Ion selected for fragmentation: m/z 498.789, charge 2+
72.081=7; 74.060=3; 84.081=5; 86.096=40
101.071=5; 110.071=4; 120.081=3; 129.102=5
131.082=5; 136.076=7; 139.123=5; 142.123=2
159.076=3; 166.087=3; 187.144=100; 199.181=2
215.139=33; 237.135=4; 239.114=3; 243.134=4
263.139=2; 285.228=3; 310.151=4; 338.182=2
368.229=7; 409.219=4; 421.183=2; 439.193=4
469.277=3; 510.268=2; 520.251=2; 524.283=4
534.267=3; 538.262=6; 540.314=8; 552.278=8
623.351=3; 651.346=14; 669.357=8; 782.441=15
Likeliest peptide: TIIEATHVL (prob. 0.99)
Modified residues: none
Formula: C45H77N11O14
Intensity explained: 77%
Bond coverage: 5 of 8
Protein: E3 ubiquitin-protein ligase SHPRH (SHPRH, Q149N8)
Residues: 1592-1600
Organism: Homo sapiens
Stretches of unproven order: T1-I2, H7-L9
Marked peaks:
368.229 y3
469.277 y4
540.314 y5
669.357 y6
782.441 y7
215.139 b2
651.346 y6-H2O
74.060 a1
187.144 a2
237.135 internal HV
239.114 internal TH
243.134 internal IE
310.151 internal ATH
338.182 internal THV
409.219 internal ATHV
439.193 internal EATH
72.081 V immonium
86.096 L/I immonium
110.071 H immonium

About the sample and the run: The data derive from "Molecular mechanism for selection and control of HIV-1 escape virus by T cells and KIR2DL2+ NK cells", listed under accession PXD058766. Organisms in this study: Homo sapiens and Human immunodeficiency virus 1. Experimental condition: strain: CD4.221-C*12:02; material: B lymphoblastoid cells; treatment: HIV-1 NL4-3 PolV472A infection; genotype: virus Pol V472A mutant; time: 3 days post infection; extract: HLA class I peptides (W6/32 immunoprecipitation); fraction: even fraction pool. These peptides were analyzed without prior protease digestion. Instrument | Q Exactive HF.